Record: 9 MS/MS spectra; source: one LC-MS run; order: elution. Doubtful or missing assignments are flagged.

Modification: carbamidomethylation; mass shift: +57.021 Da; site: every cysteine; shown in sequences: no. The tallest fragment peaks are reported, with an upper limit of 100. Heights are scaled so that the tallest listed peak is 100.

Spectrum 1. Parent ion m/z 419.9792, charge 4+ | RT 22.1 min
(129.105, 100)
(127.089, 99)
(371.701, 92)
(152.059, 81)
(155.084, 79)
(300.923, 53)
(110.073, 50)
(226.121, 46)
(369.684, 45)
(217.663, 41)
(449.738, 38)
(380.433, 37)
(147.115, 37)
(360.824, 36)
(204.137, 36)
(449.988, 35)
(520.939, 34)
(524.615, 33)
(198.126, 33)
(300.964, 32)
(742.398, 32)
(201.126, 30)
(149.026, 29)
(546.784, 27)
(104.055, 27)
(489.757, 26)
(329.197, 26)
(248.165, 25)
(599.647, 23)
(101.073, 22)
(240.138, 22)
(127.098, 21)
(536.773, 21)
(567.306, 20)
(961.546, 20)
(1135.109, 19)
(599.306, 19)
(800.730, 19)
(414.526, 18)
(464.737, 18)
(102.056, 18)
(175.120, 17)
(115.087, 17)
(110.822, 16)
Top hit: unidentified

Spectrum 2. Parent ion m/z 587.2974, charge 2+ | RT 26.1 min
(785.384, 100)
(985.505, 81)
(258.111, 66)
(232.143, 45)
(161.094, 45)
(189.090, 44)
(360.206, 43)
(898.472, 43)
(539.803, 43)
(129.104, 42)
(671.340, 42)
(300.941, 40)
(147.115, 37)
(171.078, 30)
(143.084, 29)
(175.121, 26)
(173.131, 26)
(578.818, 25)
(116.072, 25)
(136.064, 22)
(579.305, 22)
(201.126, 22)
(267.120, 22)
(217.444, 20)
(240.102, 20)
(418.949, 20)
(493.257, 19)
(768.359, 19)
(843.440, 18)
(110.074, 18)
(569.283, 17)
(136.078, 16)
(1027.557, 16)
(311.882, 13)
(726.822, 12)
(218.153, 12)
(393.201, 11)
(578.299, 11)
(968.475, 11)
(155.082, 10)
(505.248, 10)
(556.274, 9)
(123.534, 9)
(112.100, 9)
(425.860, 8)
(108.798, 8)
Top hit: not identified

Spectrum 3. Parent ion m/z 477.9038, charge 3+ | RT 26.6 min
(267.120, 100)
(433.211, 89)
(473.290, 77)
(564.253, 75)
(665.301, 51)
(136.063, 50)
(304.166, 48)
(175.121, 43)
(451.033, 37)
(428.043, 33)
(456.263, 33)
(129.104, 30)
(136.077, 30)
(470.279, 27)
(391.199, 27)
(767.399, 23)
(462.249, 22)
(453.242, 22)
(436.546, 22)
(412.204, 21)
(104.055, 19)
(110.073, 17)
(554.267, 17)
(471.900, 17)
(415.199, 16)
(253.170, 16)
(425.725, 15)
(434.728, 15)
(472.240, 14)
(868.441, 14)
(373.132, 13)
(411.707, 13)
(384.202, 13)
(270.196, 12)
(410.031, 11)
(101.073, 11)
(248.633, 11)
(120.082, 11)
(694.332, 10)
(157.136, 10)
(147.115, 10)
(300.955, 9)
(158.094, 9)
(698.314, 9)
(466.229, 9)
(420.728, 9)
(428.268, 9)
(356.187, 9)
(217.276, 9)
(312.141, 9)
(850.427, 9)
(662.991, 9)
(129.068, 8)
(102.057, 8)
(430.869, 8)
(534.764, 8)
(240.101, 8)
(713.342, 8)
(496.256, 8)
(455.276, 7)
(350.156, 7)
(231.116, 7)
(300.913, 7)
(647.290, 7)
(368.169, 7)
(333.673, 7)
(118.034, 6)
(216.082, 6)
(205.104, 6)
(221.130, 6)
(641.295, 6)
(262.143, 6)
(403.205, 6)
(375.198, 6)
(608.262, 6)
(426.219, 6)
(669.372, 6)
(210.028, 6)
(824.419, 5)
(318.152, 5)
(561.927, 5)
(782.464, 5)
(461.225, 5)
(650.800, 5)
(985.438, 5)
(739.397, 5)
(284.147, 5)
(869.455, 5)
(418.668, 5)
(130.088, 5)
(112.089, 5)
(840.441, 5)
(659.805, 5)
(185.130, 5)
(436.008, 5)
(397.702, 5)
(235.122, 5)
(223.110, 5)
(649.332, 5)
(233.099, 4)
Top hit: no peptide assigned

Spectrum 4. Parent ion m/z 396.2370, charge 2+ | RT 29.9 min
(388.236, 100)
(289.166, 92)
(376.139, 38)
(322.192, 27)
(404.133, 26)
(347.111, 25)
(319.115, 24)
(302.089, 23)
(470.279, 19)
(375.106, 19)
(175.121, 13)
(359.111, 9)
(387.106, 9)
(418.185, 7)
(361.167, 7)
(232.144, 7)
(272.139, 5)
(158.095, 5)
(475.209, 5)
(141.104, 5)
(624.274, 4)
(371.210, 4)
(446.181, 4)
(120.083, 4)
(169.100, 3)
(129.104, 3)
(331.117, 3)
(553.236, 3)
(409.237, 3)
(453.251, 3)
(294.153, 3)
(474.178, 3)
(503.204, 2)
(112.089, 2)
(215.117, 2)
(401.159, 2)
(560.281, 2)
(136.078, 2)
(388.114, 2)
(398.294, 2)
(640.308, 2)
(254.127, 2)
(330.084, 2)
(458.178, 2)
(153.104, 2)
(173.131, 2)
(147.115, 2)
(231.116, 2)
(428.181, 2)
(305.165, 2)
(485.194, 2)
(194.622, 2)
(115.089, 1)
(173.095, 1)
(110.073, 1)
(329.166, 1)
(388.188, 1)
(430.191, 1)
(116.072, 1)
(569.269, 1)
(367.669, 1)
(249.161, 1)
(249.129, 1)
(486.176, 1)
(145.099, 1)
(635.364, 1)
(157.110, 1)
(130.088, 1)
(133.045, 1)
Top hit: unassigned

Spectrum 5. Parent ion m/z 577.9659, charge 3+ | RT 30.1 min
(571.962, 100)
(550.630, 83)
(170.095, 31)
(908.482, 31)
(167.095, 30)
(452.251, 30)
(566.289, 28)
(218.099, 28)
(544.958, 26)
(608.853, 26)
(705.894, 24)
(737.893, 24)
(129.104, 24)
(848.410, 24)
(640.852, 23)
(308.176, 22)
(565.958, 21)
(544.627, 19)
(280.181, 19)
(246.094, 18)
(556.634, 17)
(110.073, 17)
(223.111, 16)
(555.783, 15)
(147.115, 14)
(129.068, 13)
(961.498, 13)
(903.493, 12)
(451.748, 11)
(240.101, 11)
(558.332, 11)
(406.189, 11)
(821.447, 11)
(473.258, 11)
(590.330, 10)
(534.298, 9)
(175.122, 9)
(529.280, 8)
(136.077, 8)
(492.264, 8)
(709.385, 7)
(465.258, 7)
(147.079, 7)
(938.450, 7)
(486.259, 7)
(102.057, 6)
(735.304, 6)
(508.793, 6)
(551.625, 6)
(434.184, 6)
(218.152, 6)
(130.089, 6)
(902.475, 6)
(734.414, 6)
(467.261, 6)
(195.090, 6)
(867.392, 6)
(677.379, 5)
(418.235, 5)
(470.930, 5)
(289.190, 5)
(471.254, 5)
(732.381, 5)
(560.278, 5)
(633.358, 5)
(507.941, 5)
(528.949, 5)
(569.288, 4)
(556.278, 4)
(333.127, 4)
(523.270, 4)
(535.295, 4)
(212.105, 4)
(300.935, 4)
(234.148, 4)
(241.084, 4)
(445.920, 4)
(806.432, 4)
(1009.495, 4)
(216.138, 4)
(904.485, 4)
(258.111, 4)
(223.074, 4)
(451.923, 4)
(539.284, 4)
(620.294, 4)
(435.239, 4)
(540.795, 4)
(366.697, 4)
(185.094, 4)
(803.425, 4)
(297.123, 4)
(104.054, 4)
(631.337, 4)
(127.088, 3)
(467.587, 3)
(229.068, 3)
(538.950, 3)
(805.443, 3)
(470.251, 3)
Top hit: EQGHTVM(+15.99)IATGRPYR
Probability: 98%
Mods: oxidation on M7
Matched intensity: 33%
What each peak is: 175.122 (y1), 435.239 (y3), 467.261 (y8++), 540.795 (y9++), 590.330 (y10++), 640.852 (y11++), 709.385 (y12++), 473.258 (y12+++), 737.893 (y13++), 492.264 (y13+++), 258.111 (b2), 631.337 (y5-NH3), 732.381 (y6-NH3), 366.697 (y6-NH3++), 803.425 (y7-NH3), 508.793 (y9-CH4SO++), 558.332 (y10-CH4SO++), 608.853 (y11-CH4SO++), 677.379 (y12-CH4SO++), 705.894 (y13-CH4SO++), 240.101 (b2-H2O), 241.084 (b2-NH3), 297.123 (b3-H2O), 434.184 (b4-H2O), 102.057 (a1), 556.634 (precursor-CH4SO+++), 571.962 (precursor-H2O+++), 104.054 (immonium M), 110.073 (immonium H), 136.077 (immonium Y)
Further peaks fit a co-eluting peptide: NMSSTVSNSVK [z=2] - 147.115 (y1), 246.094 (b2), 333.127 (b3), 534.298 (y5), 734.414 (y7), 821.447 (y8), 908.482 (y9)

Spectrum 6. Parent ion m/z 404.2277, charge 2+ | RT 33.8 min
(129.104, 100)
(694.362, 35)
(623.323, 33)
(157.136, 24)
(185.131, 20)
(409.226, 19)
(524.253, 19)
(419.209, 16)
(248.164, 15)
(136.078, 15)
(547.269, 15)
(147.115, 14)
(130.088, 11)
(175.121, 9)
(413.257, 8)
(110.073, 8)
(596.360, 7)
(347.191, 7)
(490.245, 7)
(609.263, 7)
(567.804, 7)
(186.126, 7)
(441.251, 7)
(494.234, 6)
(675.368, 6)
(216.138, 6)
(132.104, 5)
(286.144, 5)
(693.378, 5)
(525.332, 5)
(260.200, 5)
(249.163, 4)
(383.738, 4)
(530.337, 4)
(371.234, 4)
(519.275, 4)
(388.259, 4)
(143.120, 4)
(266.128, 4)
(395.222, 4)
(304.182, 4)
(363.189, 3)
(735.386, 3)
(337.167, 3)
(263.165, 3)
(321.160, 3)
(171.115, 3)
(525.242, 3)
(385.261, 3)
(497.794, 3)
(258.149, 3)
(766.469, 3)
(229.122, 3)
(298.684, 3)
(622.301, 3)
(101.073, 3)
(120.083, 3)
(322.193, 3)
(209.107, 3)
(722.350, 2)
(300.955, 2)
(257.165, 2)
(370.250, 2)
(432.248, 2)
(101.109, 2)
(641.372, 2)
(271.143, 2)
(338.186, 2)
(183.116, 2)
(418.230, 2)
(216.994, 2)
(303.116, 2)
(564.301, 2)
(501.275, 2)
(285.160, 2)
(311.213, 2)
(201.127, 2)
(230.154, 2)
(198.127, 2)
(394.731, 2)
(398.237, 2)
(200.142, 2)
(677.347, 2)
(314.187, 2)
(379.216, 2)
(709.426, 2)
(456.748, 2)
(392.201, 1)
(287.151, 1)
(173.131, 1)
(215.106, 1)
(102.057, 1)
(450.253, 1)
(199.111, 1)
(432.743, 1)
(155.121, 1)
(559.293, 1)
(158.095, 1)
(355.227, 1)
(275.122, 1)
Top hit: IAVDAYR
Probability: 95%
Mods: none
Matched intensity: 31%
What each peak is: 175.121 (y1), 338.186 (y2), 409.226 (y3), 524.253 (y4), 623.323 (y5), 694.362 (y6), 185.131 (b2), 158.095 (y1-NH3), 321.160 (y2-NH3), 392.201 (y3-NH3), 157.136 (a2), 395.222 (precursor-H2O++), 286.144 (internal AVD), 136.078 (immonium Y)

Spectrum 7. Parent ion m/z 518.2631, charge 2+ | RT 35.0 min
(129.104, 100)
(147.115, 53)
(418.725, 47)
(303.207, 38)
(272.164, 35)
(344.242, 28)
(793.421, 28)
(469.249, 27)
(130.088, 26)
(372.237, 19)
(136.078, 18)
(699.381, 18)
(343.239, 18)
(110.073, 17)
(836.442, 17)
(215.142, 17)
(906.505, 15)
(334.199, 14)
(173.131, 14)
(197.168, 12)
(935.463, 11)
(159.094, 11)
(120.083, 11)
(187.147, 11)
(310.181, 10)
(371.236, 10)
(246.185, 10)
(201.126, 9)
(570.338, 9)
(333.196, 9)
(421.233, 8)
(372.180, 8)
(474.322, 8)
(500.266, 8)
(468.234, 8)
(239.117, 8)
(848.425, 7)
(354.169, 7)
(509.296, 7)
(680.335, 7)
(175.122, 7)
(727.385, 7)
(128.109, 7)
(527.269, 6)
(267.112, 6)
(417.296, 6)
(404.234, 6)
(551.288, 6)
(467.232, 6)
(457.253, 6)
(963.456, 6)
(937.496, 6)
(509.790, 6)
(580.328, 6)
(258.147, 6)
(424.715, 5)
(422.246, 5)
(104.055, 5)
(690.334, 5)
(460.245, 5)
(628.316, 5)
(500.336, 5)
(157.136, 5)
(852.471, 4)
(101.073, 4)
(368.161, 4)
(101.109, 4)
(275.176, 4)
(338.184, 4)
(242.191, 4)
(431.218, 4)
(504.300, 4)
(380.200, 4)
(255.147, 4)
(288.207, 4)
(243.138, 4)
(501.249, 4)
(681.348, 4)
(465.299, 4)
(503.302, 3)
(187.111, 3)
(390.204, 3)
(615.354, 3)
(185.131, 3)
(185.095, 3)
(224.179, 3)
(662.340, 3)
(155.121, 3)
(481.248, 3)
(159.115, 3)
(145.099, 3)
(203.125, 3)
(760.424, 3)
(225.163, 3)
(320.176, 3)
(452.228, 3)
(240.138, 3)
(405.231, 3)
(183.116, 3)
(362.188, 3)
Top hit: unassigned

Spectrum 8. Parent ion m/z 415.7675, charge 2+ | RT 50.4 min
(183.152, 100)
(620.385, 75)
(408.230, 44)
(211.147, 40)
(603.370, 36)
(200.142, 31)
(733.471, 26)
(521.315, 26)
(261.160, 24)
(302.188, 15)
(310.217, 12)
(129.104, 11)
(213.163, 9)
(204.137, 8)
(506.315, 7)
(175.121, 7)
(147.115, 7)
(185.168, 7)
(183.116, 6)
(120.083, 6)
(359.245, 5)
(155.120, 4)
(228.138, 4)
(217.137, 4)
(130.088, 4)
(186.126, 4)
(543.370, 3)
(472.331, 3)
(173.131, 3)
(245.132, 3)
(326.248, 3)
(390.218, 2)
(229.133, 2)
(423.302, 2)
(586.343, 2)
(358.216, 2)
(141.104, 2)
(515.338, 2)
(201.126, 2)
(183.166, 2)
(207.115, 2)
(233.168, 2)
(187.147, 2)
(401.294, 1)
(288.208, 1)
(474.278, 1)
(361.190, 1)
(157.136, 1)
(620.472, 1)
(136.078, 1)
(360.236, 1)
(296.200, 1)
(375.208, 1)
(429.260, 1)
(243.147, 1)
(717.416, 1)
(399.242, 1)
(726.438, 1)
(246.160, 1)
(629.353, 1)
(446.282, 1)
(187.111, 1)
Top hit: no confident match

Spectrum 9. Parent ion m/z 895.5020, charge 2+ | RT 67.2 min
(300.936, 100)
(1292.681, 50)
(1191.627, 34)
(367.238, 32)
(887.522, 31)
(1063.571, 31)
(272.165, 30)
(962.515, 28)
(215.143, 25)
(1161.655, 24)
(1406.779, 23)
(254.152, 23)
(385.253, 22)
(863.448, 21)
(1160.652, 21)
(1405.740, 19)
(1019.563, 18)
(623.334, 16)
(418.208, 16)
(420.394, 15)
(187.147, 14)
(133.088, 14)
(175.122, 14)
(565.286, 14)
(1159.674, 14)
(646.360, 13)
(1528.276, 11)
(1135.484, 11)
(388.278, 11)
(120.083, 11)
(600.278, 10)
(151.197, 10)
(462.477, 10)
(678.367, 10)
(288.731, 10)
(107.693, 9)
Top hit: GITILTQTVNALFNER
Probability: 90%
Mods: none
Matched intensity: 51%
What each peak is: 175.122 (y1), 418.208 (y3), 565.286 (y4), 678.367 (y5), 863.448 (y7), 962.515 (y8), 1063.571 (y9), 1191.627 (y10), 1292.681 (y11), 1405.740 (y12), 272.165 (b3), 385.253 (b4), 254.152 (b3-H2O), 367.238 (b4-H2O), 187.147 (internal IT-CO), 215.143 (internal IT), 120.083 (immonium F)

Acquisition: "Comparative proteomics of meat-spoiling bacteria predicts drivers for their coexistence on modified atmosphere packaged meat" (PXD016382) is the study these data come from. Sample details: material: bacterial cells; medium: meat simulation medium; time: exponential growth phase. The digest was prepared with trypsin. Mass spectrometer: Q Exactive HF-X. Fragmentation method: HCD.